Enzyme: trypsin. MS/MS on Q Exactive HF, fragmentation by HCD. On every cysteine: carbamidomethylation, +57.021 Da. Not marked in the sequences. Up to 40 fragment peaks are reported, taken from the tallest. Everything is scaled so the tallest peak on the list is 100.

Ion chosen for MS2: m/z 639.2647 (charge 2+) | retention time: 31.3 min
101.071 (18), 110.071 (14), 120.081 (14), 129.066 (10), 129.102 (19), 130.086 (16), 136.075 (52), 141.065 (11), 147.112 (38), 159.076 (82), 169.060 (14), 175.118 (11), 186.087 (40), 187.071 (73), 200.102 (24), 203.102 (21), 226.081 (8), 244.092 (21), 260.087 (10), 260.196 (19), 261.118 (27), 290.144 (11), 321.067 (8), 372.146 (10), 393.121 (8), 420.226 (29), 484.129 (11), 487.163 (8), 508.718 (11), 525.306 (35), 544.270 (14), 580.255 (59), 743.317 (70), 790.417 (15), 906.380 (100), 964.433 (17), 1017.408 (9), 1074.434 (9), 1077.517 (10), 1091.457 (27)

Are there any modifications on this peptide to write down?
The answer is no.

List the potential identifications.
DAGQYYCCIK (prob. 99%)

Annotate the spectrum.
101.071 [immonium Q], 129.066 [internal-AG], 129.102 [y1-H2O], 130.086 [y1-NH3], 136.075 [immonium Y], 147.112 [y1], 159.076 [a2], 169.060 [b2-H2O], 186.087 [internal-GQ], 187.071 [b2], 226.081 [b3-H2O], 244.092 [b3], 260.196 [y2], 321.067 [internal-CC], 372.146 [b4], 420.226 [y3], 484.129 [internal-YCC], 487.163 [internal-YYC], 580.255 [y4], 743.317 [y5], 906.380 [y6], 1017.408 [y7-NH3], 1074.434 [y8-NH3], 1091.457 [y8]

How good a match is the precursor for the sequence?
The expected m/z is 639.2681, making the error -5.3 ppm.